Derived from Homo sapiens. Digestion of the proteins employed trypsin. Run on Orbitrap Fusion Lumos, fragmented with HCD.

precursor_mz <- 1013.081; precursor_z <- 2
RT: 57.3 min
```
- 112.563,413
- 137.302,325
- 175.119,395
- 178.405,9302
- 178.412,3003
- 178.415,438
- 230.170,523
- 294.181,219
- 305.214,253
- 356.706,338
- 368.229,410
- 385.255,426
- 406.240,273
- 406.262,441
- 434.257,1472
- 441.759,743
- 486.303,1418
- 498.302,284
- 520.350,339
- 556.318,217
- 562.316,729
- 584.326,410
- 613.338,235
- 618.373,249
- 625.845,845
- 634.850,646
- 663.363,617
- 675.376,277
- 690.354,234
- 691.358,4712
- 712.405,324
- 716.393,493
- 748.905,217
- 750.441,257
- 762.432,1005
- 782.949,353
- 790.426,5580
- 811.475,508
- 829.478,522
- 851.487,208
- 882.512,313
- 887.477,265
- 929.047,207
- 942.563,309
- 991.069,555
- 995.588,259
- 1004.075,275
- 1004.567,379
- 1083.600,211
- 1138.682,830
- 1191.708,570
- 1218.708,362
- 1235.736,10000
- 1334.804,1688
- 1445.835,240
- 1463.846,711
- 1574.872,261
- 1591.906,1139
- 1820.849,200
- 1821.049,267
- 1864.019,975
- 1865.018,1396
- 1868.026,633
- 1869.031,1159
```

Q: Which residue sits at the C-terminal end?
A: It is arginine (R).

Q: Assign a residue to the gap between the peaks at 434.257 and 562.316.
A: The observed gap, 128.059, agrees with the residue mass of glutamine (Q), 128.059.

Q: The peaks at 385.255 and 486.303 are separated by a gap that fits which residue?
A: They sit 101.048 apart, and that matches threonine (T) (residue mass 101.048).

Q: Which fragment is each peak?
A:
175.119 y1
294.181 internal VPP
305.214 intact tag
368.229 y3-NH3
385.255 y3
406.240 y7-H2O++
406.262 a1
434.257 b1
486.303 y4
520.350 internal PPVII
562.316 b2
618.373 y11++
663.363 a3
691.358 b3
716.393 y6
762.432 a4
790.426 b4
811.475 y7-H2O
829.478 y7
887.477 b5
942.563 y8
1004.075 parent-H2O++
1004.567 parent-NH3++
1083.600 b7
1138.682 y10
1218.708 y11-NH3
1235.736 y11
1334.804 y12
1445.835 y13-H2O
1463.846 y13
1574.872 y14-NH3
1591.906 y14

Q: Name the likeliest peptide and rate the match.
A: [TMTpro]-EQEVPPVIITETPLR
ID confidence: confident, 99%